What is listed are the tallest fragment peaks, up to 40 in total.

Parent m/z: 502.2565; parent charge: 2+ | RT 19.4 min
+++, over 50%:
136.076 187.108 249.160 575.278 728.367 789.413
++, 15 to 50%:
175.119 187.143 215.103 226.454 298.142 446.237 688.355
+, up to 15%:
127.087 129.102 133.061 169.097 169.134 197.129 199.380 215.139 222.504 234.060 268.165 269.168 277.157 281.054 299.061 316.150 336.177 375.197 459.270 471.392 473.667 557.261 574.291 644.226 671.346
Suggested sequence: DVTLEAAER (99%)
Modified residues: none
Monoisotopic mass: 1002.4982 Da
Precursor error: +0.3 ppm
Share of listed intensity explained: 52%
Bonds covered: 6 of 8
Residues whose order the peaks leave open: D1-V2, A7-E8
Explained peaks:
187.108	a2
575.278	y5
789.413	y7
688.355	y6
187.143	internal TL-CO
446.237	y4
215.103	b2
175.119	y1
298.142	b3-H2O
336.177	y6-NH3(2+)
671.346	y6-NH3
215.139	internal TL
316.150	b3
557.261	y5-H2O
197.129	internal TL-H2O
375.197	y3

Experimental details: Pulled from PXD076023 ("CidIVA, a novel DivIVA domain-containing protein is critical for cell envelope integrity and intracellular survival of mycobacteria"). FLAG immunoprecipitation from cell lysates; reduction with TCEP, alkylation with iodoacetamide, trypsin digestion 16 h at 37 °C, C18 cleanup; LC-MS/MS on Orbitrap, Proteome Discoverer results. The sample: organism: Mycobacterium smegmatis; material: cell lysate immunoprecipitate; treatment: anti-FLAG pull-down; time: 12 h growth. Proteins were subjected to digestion with trypsin. Instrument: orbitrap, HCD.